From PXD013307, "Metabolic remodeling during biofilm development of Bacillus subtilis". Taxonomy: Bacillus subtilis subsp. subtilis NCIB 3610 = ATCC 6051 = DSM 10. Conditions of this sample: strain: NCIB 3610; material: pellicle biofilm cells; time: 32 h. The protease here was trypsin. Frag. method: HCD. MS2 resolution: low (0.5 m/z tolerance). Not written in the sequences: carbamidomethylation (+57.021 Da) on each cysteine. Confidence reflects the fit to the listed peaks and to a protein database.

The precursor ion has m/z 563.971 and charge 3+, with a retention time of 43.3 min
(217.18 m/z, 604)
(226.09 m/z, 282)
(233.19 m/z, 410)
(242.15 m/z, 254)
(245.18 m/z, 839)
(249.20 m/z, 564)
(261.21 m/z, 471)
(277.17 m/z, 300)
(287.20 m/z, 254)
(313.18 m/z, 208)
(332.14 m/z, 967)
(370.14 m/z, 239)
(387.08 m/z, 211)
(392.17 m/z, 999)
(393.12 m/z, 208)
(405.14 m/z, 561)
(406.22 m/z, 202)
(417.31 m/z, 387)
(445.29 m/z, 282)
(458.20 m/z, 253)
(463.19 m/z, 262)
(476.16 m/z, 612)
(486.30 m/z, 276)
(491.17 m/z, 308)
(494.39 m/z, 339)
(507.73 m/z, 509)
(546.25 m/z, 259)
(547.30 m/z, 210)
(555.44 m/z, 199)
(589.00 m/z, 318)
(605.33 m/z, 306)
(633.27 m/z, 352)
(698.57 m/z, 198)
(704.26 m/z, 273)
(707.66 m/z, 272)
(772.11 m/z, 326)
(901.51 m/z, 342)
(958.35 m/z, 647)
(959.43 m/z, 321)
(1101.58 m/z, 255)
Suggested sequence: KIPFFVGGS[Dehydrated]ADLAGSNK (0.80)
Observed mass: 1688.891 Da
Annotated peaks: 261.21 y2 +NK, 405.14 y4 +GS, 476.16 y5 +A, 704.26 y7 +DL, 958.35 y11, 242.15 b2 +KI, 486.30 b4 +PF, 633.27 b5 +F, 1101.58 b11, 387.08 y4-H2O, 406.22 y4 isotope, 959.43 y11 isotope